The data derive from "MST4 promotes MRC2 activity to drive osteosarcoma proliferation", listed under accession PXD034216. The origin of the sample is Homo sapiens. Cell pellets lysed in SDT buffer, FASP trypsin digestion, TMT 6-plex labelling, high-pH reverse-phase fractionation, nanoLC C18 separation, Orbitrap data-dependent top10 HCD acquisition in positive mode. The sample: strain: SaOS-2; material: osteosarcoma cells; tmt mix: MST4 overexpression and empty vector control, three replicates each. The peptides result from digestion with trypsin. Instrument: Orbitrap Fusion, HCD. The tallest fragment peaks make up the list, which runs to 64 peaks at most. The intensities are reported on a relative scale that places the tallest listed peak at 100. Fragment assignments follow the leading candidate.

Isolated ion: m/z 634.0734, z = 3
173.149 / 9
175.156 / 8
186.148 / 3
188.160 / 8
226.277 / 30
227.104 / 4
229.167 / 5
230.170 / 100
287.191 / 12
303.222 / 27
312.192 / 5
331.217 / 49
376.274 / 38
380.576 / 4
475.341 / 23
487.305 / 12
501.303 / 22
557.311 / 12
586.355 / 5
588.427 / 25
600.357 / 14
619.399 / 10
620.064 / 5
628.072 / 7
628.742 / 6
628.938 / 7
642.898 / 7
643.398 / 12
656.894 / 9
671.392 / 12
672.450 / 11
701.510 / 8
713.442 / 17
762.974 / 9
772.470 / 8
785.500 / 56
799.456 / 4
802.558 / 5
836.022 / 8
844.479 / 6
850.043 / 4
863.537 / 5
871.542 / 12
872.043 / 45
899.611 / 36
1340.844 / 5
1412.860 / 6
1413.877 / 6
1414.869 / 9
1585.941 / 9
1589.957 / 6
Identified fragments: y1 +K[TMT6plex] 376.274; y2 +V 475.341; y3 +L 588.427; y4 +I 701.510; y5 +T 802.558; y6 +P 899.611; y7^2 +K[TMT6plex] 628.938; y8^2 +S 672.450; y10^2 +PE 785.500; b1 +[TMT6plex]-T 331.217; b3 +PE 557.311; b5^2 +SK[TMT6plex] 501.303; b7^2 +PT 600.357; b8^2 +I 656.894; b9^2 +L 713.442; b10^2 +V 762.974; a1 303.222; p-H2O^3 628.072; PE internal 227.104; PTI internal 312.192; SK[TMT6plex]PT internal 643.398; PESK[TMT6plex] internal 671.392; intact tag 230.170
Likeliest peptide: [TMT6plex]-TPESK[TMT6plex]PTILVK[TMT6plex]
ID confidence: confident
Next best: nothing close
Modified residues: a TMT 6/10/11-plex tag on the N-terminus, a TMT 6/10/11-plex tag on K5 and a TMT 6/10/11-plex tag on K11 | Precursor mass error: -1.6 ppm | From protein: RRP15-like protein (RRP15, Q9Y3B9) | Taxon: Homo sapiens | Measured neutral mass: 1899.198 Da | Order not shown by the fragments: P2-E3